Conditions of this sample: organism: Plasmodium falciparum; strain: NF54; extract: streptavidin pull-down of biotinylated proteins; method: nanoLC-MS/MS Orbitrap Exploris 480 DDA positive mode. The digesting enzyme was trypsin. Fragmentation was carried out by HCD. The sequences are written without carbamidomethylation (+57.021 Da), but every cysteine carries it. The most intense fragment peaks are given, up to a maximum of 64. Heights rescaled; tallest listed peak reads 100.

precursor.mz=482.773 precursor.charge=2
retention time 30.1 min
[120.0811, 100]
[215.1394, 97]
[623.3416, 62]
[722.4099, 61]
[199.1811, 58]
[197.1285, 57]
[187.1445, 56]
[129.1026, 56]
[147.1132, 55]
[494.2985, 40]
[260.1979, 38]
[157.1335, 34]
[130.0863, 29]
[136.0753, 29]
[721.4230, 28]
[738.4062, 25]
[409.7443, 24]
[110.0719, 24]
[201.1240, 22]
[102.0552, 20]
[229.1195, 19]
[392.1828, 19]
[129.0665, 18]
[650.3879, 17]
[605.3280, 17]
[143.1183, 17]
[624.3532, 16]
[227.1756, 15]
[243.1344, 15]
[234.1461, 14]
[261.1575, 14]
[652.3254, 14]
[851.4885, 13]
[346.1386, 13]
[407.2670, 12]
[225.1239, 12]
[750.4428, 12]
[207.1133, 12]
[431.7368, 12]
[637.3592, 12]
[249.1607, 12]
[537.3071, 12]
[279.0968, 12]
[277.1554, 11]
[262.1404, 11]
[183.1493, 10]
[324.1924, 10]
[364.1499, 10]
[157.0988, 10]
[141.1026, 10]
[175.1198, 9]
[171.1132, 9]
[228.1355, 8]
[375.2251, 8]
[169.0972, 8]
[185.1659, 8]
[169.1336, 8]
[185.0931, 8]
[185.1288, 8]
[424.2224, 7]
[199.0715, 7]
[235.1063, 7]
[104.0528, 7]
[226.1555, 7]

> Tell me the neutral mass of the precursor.
Subtract 1.00728 from the m/z and multiply the result by 2: 963.531 Da.

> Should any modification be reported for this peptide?
No modifications to list.

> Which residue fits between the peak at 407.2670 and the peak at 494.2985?
The spacing comes out at 87.0315. That corresponds to serine (S), residue mass 87.0320.

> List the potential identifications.
EIVESFLK (confidence 99%)

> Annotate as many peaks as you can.
* 102.0552 = a1
* 120.0811 = Imm-F
* 129.1026 = y1-H2O
* 130.0863 = y1-NH3
* 147.1132 = y1
* 201.1240 = int. VE-CO
* 207.1133 = int. SF-CO
* 215.1394 = a2
* 225.1239 = b2-H2O
* 229.1195 = int. VE
* 235.1063 = int. SF
* 243.1344 = b2
* 260.1979 = y2
* 324.1924 = b3-H2O
* 346.1386 = int. ESF-H2O
* 364.1499 = int. ESF
* 407.2670 = y3
* 494.2985 = y4
* 605.3280 = y5-H2O
* 623.3416 = y5
* 722.4099 = y6

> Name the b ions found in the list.
b2.

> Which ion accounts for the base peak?
m/z 120.0811 is identified as Imm-F, representing the immonium ion of phenylalanine.